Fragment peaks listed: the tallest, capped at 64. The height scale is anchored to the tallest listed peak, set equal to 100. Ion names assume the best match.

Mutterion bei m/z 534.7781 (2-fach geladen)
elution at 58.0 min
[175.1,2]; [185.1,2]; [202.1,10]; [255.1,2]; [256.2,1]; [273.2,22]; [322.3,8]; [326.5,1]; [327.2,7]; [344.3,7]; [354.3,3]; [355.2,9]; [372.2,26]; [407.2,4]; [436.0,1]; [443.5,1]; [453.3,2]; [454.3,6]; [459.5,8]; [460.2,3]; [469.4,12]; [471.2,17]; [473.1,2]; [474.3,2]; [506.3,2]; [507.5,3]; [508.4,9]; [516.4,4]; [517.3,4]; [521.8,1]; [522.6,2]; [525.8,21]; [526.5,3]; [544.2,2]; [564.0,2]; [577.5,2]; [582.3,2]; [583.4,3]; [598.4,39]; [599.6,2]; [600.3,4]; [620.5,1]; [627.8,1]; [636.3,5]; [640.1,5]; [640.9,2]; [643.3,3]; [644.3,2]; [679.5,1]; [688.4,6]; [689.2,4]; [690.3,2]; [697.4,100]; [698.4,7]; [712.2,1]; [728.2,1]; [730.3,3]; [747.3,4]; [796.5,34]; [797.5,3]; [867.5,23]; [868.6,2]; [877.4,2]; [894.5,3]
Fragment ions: 202.1 (b(2)); 255.1 (b(3)-H2O); 273.2 (b(3)); 322.3 (y(2)); 344.3 (a(4)); 354.3 (b(4)-H2O); 355.2 (b(4)-NH3); 372.2 (b(4)); 454.3 (b(5)-NH3); 469.4 (y(3)); 471.2 (b(5)); 525.8 (parent-H2O(2+)); 583.4 (b(6)-NH3); 598.4 (y(4)); 599.6 (y(4) isotope); 600.3 (b(6)); 697.4 (y(5)); 698.4 (y(5) isotope); 747.3 (b(7)); 796.5 (y(6)); 797.5 (y(6) isotope); 867.5 (y(7)); 868.6 (y(7) isotope); 894.5 (b(8))
Leading candidate: SNAVVEFFR
Posterior probability: 0.99
Modifications: none
Elemental formula: C49H73N13O14
Precursor error: +1.5 ppm
Intensity explained: 77%
Backbone bonds with an ion: 7 of 8
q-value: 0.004
Cleavage: one end was not made by the enzyme
Stretches of unproven order: S1-N2

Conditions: Sample from Magallana gigas. Sample conditions: material: gill mitochondria. Protease for the digest: trypsin. Tandem mass spectra were obtained by CID. Fragment m/z values are accurate only to about 0.5.